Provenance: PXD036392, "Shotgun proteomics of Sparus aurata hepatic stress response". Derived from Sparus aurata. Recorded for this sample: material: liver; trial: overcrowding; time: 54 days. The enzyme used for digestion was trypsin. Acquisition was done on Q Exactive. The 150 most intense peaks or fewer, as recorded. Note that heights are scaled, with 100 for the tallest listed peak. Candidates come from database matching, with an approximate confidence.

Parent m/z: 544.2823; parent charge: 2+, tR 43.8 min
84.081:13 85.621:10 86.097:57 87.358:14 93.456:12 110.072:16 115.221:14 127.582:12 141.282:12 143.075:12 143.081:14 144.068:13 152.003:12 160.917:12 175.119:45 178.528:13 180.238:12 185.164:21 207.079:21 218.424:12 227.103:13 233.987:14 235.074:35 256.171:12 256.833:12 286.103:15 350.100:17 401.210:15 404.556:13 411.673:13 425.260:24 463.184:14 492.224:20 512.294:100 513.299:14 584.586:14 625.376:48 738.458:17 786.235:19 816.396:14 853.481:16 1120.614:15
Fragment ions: Imm-L/I at 86.097, Imm-H at 110.072, y1 at 175.119, a2 at 207.079, b2 at 235.074, b3-CH4SO at 286.103, b3 at 350.100, y3 at 425.260, b4 at 463.184, y4 at 512.294, y4 M+1 at 513.299, y5 at 625.376, y6 at 738.458, y7 at 853.481
Assignment: M(+15.99)SDLLSIHR [very strong, 99%]
Mods: oxidation on M1; Theoretical neutral mass: 1086.5492 Da; Mass error: +0.8 ppm; Matched intensity: 53%; Cleavages seen: 6 of 8; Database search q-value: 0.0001; Source protein: Uncharacterized oxidoreductase YjmC-like (LOC115587339, A0A671UD72); Location: 292-300; Organism: Sparus aurata; Residues the ladder does not order: M1-S2, I7-H8